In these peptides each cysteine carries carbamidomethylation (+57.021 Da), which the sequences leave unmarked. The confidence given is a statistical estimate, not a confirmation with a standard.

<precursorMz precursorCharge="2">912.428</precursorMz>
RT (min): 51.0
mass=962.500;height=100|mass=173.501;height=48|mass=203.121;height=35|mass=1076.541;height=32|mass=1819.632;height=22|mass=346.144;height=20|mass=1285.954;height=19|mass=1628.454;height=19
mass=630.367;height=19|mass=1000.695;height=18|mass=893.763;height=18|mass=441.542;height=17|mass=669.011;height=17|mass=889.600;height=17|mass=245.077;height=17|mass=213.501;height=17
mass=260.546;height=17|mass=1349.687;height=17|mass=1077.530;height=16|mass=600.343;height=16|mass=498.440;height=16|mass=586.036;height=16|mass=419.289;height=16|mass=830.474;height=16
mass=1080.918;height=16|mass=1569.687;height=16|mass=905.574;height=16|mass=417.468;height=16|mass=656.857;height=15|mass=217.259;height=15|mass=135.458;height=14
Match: MVDESSVNPGQQLYEK [90%]
Matched intensity: 30%; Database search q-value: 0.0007; Protein: Hexokinase-4 (Gck, P52792); Location: 276-291; Species: Mus musculus
Explained peaks:
m/z 203.121: a2
m/z 346.144: b3
m/z 962.500: y8
m/z 1076.541: y9
m/z 1349.687: y12

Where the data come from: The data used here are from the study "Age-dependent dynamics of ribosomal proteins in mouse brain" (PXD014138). Source species: Mus musculus. Conditions of this sample: strain: CD-1 IGS. The proteins had been digested by trypsin. Measured on Orbitrap Fusion.